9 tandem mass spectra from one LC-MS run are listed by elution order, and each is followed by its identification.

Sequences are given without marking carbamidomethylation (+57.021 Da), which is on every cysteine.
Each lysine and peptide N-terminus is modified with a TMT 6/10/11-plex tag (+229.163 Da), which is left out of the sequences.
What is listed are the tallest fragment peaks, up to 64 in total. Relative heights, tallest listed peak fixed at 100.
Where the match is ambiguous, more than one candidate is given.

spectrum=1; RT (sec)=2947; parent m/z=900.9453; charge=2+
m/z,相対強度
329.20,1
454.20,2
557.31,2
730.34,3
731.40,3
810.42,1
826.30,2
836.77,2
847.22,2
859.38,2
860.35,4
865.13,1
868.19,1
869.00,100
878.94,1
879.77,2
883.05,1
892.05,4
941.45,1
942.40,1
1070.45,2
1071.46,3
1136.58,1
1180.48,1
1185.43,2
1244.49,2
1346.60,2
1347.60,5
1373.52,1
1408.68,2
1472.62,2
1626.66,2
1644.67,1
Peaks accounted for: y11 (1472.62) | b1 +V (329.20) | b3 +VE (557.31) | b11 (1626.66) | precursor-H2O++ (892.05)
Peptide: VVEQM[+15.9949]CITQYER [90%]
Chemical formula: C73[13C]4H126N19[15N]O25S2; Monoisotopic mass: 1799.8749 Da; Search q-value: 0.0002; Observed mass: 1799.876 Da

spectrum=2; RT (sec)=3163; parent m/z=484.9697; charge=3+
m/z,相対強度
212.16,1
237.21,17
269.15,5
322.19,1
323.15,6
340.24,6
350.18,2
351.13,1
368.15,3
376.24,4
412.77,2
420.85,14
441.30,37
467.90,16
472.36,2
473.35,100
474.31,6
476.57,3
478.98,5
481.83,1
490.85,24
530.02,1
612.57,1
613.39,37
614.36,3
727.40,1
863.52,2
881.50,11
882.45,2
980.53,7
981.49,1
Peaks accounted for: y1 +K (376.24) | y2 +P (473.35) | y2++ (237.21) | y6++ (420.85) | b4 (613.39) | b7 +PNG (881.50) | b7++ (441.30) | b8 +V (980.53) | b8++ (490.85) | b7-H2O (863.52) | precursor-H2O+++ (478.98) | y2 13C (474.31) | b4 13C (614.36) | b7 13C (882.45) | b8 13C (981.49)
Peptide: AQALPNGVPK [90%]
Chemical formula: C60[13C]8H115N15[15N]2O17; Monoisotopic mass: 1451.8866 Da; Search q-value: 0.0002; Observed mass: 1451.887 Da

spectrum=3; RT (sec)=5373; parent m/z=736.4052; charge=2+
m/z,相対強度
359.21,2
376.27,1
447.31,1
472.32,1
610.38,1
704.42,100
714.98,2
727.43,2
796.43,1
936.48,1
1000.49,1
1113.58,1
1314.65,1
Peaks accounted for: y1 +K (376.27) | y2 +A (447.31) | y3 +Y (610.38) | b2 +EI (472.32) | precursor-H2O++ (727.43)
Peptide: EIGM[+15.9949]WYAK [90%]
Chemical formula: C63[13C]8H108N12[15N]2O17S; Monoisotopic mass: 1470.7947 Da; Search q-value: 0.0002; Observed mass: 1470.796 Da

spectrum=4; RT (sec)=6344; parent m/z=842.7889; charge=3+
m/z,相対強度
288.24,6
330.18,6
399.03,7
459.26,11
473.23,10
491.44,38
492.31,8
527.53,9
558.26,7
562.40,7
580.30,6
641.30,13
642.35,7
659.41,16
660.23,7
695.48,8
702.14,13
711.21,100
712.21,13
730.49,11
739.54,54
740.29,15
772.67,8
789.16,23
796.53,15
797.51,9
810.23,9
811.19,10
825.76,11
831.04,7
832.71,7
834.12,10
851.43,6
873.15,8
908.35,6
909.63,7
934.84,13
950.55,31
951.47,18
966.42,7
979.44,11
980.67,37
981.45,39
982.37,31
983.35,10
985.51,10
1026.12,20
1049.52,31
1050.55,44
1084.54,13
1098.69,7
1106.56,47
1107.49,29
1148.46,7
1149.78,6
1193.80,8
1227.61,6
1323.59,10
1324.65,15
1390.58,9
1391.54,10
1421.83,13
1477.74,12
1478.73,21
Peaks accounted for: y4 (459.26) | y5 +V (558.26) | y6 +T (659.41) | y6++ (330.18) | y7 +H (796.53) | y7++ (399.03) | y8 +L (909.63) | y12 (1323.59) | y13++ +P (711.21) | y14 +G (1477.74) | y14++ (739.54) | y15++ +V (789.16) | b6 (851.43) | b7 +V (950.55) | b8 +V (1049.52) | b9 +G (1106.56) | b16++ (934.84) | b17++ +T (985.51) | b19++ +VV (1084.54) | b20++ +Q (1148.46) | y6-H2O (641.30) | y13-H2O++ (702.14) | y14-H2O++ (730.49) | y17-H2O++ (873.15) | a3 (562.40) | y6 13C (660.23) | y7 13C (797.51) | b7 13C (951.47) | b9 13C (1107.49)
Peptide: VFNSSSVVGPPETSLHTVVQGR [99%]
Chemical formula: C108[13C]4H181N30[15N]O35; Monoisotopic mass: 2525.3441 Da; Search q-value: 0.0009; Observed mass: 2525.345 Da

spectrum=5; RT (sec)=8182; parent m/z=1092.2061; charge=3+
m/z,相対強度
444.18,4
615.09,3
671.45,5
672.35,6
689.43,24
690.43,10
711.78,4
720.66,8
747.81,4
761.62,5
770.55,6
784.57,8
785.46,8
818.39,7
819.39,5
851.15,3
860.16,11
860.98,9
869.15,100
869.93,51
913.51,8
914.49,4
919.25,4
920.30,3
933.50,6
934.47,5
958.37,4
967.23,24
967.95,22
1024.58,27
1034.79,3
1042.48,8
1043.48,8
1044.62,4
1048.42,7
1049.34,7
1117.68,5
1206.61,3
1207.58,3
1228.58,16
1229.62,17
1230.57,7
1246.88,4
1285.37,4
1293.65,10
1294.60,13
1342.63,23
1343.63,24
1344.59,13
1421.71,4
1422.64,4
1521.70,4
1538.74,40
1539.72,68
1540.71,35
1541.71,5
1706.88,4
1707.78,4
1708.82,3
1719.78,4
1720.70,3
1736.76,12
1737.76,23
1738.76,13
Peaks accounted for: y4 (689.43) | y6 +DE (933.50) | y9 +DGT (1206.61) | y14 (1736.76) | y14++ (869.15) | y16++ +PV (967.23) | b5 (784.57) | b6 +E (913.51) | b7 +E (1042.48) | b9 +GE (1228.58) | b10 +N (1342.63) | b12 +PV (1538.74) | b14 +PA (1706.88) | y4-NH3 (672.35) | y14-NH3 (1719.78) | b11-NH3 (1422.64) | b12-NH3 (1521.70) | y10 or b22++ (1293.65) | y4 13C (690.43) | b6 13C (914.49) | b10 13C (1343.63) | b14 13C (1707.78) | y14-NH3 13C (1720.70)
Peptide: LQAELEEGENPVPAFQSDGTDEPESK [99%]
Chemical formula: C135[13C]8H222N32[15N]2O53; Monoisotopic mass: 3273.5931 Da; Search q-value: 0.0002; Observed mass: 3273.596 Da

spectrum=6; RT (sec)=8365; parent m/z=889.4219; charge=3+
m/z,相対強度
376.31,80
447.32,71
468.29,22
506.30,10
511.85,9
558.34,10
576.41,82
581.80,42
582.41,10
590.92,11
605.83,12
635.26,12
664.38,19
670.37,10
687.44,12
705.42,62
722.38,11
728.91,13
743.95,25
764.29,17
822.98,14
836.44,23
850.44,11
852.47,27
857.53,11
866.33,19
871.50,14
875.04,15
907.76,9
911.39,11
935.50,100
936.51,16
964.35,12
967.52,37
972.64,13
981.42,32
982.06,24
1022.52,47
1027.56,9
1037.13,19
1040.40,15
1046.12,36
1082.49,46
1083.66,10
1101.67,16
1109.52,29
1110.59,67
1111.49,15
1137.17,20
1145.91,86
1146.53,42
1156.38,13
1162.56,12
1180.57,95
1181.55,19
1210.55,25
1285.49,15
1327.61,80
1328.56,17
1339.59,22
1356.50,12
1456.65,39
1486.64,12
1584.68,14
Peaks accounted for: y1 +K (376.31) | y2 +A (447.32) | y3 +E (576.41) | y4 +E (705.42) | y5 +F (852.47) | y6 +D (967.52) | y7 +D (1082.49) | y8 +Q (1210.55) | y8++ (605.83) | y9 +E (1339.59) | y9++ (670.37) | y10 +F (1486.64) | y10++ (743.95) | y12++ +SA (822.98) | y13++ +S (866.33) | b2 +EF (506.30) | b4 +TD (722.38) | b5 +N (836.44) | b6 +V (935.50) | b7 +S (1022.52) | b8 +S (1109.52) | b9 +A (1180.57) | b9++ (590.92) | b10 +F (1327.61) | b10++ (664.38) | b11 +E (1456.65) | b11++ (728.91) | b12 +Q (1584.68) | b13++ +D (850.44) | b15++ +DF (981.42) | b16++ +E (1046.12) | b17++ +E (1110.59) | b18++ +A (1145.91) | y3-H2O (558.34) | y4-H2O (687.44) | y13-H2O++ (857.53) | b9-H2O (1162.56) | b9-H2O++ (581.80) | b16-H2O++ (1037.13) | b17-H2O++ (1101.67) | b18-H2O++ (1137.17) | b6 13C (936.51) | y7 13C (1083.66) | b9 13C (1181.55) | b10 13C (1328.56)
Peptide: EFTDNVSSAFEQDDFEEAK [99%]
Chemical formula: C111[13C]8H174N24[15N]2O43; Monoisotopic mass: 2665.2437 Da; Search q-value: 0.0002; Observed mass: 2665.244 Da

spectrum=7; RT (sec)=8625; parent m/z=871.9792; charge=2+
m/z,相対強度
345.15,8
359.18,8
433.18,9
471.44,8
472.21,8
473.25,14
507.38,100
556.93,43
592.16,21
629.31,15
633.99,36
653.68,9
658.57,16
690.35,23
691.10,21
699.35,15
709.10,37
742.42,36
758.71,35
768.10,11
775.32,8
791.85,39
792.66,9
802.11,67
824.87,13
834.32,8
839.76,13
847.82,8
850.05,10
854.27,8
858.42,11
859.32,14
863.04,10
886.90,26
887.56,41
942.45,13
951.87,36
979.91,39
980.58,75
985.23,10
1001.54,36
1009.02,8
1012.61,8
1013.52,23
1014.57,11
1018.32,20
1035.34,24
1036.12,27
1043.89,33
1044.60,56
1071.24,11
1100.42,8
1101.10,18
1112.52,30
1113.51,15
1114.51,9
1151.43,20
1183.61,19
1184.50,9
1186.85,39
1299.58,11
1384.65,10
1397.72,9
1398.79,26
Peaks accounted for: y3 +ALR (359.18) | y7 (775.32) | y9 +PE (1001.54) | y12 +NAL (1299.58) | y13 +V (1398.79) | b1 +D (345.15) | b4 +VNA (629.31) | b5 +L (742.42) | b11 (1384.65) | precursor-H2O++ (863.04)
Peptide: DVNALPETLSDALR [99%]
Chemical formula: C72[13C]4H128N19[15N]O26; Monoisotopic mass: 1741.9413 Da; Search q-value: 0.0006; Observed mass: 1741.944 Da

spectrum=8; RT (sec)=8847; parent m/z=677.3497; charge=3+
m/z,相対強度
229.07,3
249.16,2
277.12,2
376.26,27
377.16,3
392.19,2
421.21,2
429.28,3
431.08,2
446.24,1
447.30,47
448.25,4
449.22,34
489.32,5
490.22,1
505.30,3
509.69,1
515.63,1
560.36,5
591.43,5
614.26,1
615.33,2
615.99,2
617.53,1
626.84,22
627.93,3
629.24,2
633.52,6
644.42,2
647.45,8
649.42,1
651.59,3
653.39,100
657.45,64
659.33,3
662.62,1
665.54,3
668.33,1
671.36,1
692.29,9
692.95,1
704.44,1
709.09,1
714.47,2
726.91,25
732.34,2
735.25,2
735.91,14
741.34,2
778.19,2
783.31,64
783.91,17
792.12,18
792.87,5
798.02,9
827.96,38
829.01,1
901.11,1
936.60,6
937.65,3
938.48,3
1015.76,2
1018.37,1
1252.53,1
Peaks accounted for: y1 +K (376.26) | y2 +A (447.30) | y3 +L (560.36) | y4 +S (647.45) | y9++ (651.59) | b8++ (591.43) | b9++ +A (626.84) | b11++ +MS (735.91) | b13++ +LA (827.96) | y2-H2O (429.28) | b11-H2O++ (726.91) | b12-H2O++ (783.31) | y12-H2O++ or b12++ (792.12) | y1 13C (377.16) | y2 13C (448.25)
Peptide: EAAEVCEYAMSLAK [99%]
Chemical formula: C82[13C]8H146N18[15N]2O28S2; Monoisotopic mass: 2029.0266 Da; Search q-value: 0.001; Observed mass: 2029.027 Da

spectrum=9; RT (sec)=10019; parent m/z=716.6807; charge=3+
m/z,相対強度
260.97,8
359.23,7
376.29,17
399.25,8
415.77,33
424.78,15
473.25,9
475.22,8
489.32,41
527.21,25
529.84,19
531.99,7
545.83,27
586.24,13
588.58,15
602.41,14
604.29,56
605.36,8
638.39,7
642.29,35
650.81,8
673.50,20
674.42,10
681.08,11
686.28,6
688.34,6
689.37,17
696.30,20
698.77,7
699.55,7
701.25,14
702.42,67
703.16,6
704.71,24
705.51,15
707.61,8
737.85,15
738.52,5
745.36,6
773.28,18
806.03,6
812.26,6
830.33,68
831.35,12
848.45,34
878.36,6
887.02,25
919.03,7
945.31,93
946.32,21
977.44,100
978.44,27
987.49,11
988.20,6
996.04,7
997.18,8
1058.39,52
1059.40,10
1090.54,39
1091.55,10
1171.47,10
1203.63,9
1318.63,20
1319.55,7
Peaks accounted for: y3 +SHR (399.25) | y4 +Q (527.21) | y5 +D (642.29) | y6 +M (773.28) | y7 +G (830.33) | y7++ (415.77) | y8 +D (945.31) | y8++ (473.25) | y9 +L (1058.39) | y9++ (529.84) | y10 +I (1171.47) | b3 +TGS (475.22) | b4 +E (604.29) | b5++ +L (359.23) | b6 +M (848.45) | b6++ (424.78) | b7 +E (977.44) | b7++ (489.32) | b8 +I (1090.54) | b8++ (545.83) | b9 +L (1203.63) | b9++ (602.41) | b10 +D (1318.63) | b11++ +G (688.34) | b15++ (919.03) | b16++ +H (987.49) | y7-H2O (812.26) | a5 (689.37) | y10++ or b4-H2O (586.24) | b4 13C (605.36) | y7 13C (831.35) | y8 13C (946.32) | b7 13C (978.44) | y9 13C (1059.40) | b8 13C (1091.55) | b10 13C (1319.55)
Peptide: TGSELMEILDGMDQSHR [99%]
Chemical formula: C85[13C]4H147N24[15N]O32S2; Monoisotopic mass: 2147.0190 Da; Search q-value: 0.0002; Observed mass: 2147.020 Da

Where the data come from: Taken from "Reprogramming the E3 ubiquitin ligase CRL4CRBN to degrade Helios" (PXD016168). Sample species: Homo sapiens. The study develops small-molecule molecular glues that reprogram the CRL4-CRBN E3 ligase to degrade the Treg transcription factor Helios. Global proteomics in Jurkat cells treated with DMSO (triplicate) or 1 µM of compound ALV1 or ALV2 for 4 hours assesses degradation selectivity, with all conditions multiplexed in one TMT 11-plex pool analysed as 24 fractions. Conditions of this sample: run type: fraction series; strain: Jurkat; material: cells; health: T-cell acute lymphoblastic leukemia cell line; time: 4 hours; tmt channels: vehicle (DMSO) x3, ALV1 1 µM, ALV2 1 µM; fraction: 4. Protease used: trypsin. Run on Orbitrap Fusion Lumos, fragmented with CID. Fragments were measured at unit resolution, so match them within 0.5 m/z.